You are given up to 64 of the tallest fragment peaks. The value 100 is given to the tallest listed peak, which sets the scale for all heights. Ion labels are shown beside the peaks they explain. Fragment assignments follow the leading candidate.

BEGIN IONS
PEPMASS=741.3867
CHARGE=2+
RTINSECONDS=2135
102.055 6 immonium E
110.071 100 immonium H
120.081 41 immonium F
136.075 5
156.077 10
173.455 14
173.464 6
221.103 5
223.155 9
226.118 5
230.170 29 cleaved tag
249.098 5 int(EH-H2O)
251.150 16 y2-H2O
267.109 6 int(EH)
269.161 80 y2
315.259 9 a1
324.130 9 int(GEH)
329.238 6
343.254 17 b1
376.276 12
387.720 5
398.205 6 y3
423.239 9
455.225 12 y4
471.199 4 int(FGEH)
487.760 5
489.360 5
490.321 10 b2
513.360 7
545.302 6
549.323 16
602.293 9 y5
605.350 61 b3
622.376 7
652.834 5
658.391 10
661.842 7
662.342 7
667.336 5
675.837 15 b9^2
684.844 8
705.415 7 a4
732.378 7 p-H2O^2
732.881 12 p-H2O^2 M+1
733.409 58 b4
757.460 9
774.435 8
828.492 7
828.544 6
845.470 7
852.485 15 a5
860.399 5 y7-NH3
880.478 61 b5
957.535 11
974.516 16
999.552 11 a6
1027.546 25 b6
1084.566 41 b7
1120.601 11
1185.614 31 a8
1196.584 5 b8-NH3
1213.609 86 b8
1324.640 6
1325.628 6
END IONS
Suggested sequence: [TMT6plex]-LFDQFFGEHL
Probability correct: 0.99
PTMs: a TMT 6/10/11-plex tag on the N-terminus; Calculated mass: 1480.7554 Da; Precursor mass error: +2.4 ppm; Share of listed intensity explained: 75%; Cleavages seen: 9 of 9; Protein: Alpha-crystallin B chain (CRYAB, P02511); Residues: 23-32; Observed mass: 1480.759 Da

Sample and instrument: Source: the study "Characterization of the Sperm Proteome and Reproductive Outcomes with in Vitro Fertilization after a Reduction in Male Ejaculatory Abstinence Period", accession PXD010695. Taxon: Homo sapiens. Sample details: material: sperm from semen; clinical group: normal. Protein cleavage by trypsin. Mass spectrometer Orbitrap Fusion, fragmentation HCD.